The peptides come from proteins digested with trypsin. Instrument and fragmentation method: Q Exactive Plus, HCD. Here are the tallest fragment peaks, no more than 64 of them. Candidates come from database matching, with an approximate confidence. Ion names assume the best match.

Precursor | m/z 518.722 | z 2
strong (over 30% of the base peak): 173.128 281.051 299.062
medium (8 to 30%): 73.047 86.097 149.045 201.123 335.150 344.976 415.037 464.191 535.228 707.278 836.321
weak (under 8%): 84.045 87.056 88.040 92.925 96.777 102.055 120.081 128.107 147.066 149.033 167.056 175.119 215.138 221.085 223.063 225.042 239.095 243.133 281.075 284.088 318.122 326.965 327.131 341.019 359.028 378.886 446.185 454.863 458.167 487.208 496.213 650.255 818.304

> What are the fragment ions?
a2 173.128
b2 201.123
y6 707.278
y7 836.321
y4 535.228
y2 335.150
imm. L/I 86.097
y3 464.191
y5 650.255
y7-H2O 818.304
imm. E 102.055
y1 175.119
y2-NH3 318.122
imm. E-H2O 84.045
imm. D 88.040
internal LE 243.133
y3-H2O 446.185
internal LE-CO 215.138

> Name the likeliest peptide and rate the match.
{"SLEGDAEC[Carbamidomethyl]R": "high"}

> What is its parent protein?
Transcriptional repressor FrmR (frmR, Q8X5J3, Escherichia coli), residues 28 to 36.

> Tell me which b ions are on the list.
b2.